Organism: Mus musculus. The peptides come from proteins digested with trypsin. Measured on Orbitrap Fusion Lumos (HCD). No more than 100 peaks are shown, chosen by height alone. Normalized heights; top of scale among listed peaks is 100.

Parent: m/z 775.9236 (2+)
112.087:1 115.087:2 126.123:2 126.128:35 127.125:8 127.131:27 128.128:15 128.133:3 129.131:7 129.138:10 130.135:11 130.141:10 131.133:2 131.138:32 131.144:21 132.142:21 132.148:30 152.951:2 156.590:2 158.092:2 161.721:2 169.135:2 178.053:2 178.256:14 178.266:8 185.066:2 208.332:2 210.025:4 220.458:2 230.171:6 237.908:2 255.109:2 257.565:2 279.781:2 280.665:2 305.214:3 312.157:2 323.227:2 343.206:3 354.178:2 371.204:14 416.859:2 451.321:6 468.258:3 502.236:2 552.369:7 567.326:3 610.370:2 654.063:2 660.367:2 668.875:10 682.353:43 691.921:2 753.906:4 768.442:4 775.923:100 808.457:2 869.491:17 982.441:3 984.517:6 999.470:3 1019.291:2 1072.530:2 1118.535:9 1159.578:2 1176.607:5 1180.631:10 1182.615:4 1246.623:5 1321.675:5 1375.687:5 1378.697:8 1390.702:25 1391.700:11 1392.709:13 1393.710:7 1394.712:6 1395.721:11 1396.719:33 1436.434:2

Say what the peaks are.
451.321 [y1], 552.369 [y2], 768.442 [y4], 869.491 [y5], 984.517 [y6], 1180.631 [y8], 668.875 [y9++], 371.204 [b3], 468.258 [b4], 567.326 [b5], 682.353 [b6], 999.470 [b9], 660.367 [y9-NH3++], 354.178 [b3-NH3], 982.441 [b9-NH3], 343.206 [a3], 775.923 [parent++], 312.157 [internal-PVD], 112.087 [immonium R-NH3], 305.214 [whole tag], 126.123 [tag reporter], 126.128 [tag reporter], 127.125 [tag reporter], 127.131 [tag reporter], 128.128 [tag reporter], 128.133 [tag reporter], 129.131 [tag reporter], 129.138 [tag reporter], 130.135 [tag reporter], 130.141 [tag reporter], 131.133 [tag reporter], 131.138 [tag reporter], 131.144 [tag reporter], 132.142 [tag reporter], 132.148 [tag reporter]

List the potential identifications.
VDRPVDTSETK(tmtpro) (confidence 0.99)